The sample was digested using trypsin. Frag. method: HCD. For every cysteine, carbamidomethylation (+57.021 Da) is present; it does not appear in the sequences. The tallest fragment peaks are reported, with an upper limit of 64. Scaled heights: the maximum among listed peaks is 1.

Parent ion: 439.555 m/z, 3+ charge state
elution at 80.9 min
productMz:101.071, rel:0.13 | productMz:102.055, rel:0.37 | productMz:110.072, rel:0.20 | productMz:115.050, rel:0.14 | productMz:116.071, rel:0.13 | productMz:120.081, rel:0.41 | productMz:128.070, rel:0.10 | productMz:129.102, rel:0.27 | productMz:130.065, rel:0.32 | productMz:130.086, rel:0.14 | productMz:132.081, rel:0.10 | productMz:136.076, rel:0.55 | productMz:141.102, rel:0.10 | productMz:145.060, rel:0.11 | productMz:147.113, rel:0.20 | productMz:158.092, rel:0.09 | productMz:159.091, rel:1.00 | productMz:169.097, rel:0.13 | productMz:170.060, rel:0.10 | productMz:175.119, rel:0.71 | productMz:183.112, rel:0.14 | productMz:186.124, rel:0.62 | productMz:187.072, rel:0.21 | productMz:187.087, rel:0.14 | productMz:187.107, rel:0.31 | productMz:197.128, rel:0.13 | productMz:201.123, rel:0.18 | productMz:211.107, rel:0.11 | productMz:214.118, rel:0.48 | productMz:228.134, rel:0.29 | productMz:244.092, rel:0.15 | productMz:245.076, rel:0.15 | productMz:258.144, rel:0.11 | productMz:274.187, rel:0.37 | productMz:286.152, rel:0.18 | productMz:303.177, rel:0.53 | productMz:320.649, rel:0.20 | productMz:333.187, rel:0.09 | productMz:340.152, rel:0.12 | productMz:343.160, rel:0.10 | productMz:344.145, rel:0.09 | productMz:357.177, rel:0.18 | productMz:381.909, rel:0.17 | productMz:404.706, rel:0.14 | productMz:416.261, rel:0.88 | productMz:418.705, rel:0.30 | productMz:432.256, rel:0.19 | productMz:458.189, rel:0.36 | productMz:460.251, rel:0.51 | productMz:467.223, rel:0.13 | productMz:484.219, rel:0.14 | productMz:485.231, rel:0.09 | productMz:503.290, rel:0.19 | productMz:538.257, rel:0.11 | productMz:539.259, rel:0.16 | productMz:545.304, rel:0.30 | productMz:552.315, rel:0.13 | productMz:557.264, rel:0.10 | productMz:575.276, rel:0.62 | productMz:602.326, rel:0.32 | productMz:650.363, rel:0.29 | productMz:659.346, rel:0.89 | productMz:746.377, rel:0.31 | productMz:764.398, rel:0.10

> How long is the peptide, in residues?
Peptide length = 12 residues.

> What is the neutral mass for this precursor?
It is 1315.643 Da, since (m/z − 1.00728) × 3 gives that value.

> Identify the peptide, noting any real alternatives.
1. NVEDLSGGELQR	high, 99%

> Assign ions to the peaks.
101.071 [imm. Q] | 102.055 [imm. E] | 158.092 [y(1)-17] | 175.119 [y(1)] | 186.124 [a(2)] | 214.118 [b(2)] | 244.092 [int GGE] | 258.144 [int LSG] | 286.152 [y(2)-17] | 303.177 [y(2)] | 343.160 [b(3)] | 344.145 [int VED] | 357.177 [int GGEL] | 416.261 [y(3)] | 458.189 [b(4)] | 545.304 [y(4)] | 602.326 [y(5)] | 659.346 [y(6)] | 746.377 [y(7)]

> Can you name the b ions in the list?
b2, b3 and b4.

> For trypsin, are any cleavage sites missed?
Missed sites: 0.

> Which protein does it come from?
ATP-binding cassette sub-family E member 1 (ABCE1, P61221), residues 213 to 224.

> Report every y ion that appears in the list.
y1, y2, y3, y4, y5, y6 and y7.